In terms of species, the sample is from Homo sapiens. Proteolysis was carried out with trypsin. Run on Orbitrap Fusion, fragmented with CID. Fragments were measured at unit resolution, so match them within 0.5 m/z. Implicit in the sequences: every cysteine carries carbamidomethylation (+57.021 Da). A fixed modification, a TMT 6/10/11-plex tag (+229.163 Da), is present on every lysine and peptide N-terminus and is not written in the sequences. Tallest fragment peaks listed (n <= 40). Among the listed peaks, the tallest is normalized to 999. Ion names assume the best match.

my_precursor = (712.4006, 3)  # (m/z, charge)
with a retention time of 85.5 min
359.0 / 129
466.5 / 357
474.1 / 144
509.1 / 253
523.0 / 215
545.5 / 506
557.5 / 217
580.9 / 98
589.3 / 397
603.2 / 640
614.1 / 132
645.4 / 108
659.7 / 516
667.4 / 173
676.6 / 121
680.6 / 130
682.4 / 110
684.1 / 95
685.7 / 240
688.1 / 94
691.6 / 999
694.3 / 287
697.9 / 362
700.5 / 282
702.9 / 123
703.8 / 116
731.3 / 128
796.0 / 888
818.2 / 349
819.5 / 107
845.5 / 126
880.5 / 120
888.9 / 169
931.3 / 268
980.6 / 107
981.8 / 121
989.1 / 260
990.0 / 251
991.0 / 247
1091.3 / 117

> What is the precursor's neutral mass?
First m/z − 1.00728, then × 3: 2134.180 Da.

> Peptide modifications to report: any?
No modifications to list.

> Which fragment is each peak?
b10(2+) 796.0; y11(2+) or b6(2+) 603.2; y12(2+) or b7(2+) 659.7; y9(2+) or b4(2+) 466.5; y8 818.2; b8-NH3(2+) or b8-H2O(2+) 694.3; y9 or b4 931.3; b12(2+) 888.9; y3 359.0; y7 731.3; b11(2+) 845.5; b8(2+) 702.9; y10 1091.3

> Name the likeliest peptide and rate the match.
1) KETNLCLSADVSLAR, probability 99%

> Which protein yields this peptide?
Uridine 5'-monophosphate synthase (UMPS, P11172), residues 250 to 264.

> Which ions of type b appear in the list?
b8, b10, b11 and b12.